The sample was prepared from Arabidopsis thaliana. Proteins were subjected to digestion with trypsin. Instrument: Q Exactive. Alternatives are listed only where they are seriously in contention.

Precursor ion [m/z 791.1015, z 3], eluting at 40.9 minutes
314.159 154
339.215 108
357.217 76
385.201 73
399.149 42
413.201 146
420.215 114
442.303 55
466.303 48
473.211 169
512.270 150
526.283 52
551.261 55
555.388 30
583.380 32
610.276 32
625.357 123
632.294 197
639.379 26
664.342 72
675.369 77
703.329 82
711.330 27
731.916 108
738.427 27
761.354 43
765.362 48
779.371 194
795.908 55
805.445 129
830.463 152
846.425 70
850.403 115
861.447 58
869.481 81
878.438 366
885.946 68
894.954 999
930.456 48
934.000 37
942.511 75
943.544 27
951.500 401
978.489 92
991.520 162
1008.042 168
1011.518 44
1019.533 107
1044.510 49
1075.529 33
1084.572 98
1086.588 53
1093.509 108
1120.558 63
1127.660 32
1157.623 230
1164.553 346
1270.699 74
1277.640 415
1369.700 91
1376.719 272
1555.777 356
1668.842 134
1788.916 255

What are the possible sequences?
GVSLLLPTDVVIADKFAPDAN[+0.9840]SK (95%)

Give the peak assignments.
357.22 -> b4+, 399.15 -> PDAN[+0.9840] internal, 413.20 -> PTDV internal, 420.22 -> y4+, 512.27 -> PTDVV internal, 555.39 -> a6+, 583.38 -> b6+, 625.36 -> PTDVVI internal, 632.29 -> y6+, 703.33 -> y7+, 795.91 -> y15++, 846.43 -> y16++, 850.40 -> y8+, 885.95 -> y17-H2O++, 894.95 -> y17++, 951.50 -> y18++, 978.49 -> y9+, 1008.04 -> y19++, 1093.51 -> y10+, 1157.62 -> y22++, 1164.55 -> y11+, 1277.64 -> y12+, 1376.72 -> y13+, 1788.92 -> y17+

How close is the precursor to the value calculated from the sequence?
The calculated value is m/z 791.0967, and the resulting error is +6.1 ppm.

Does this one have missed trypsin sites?
After K15; 1 in total.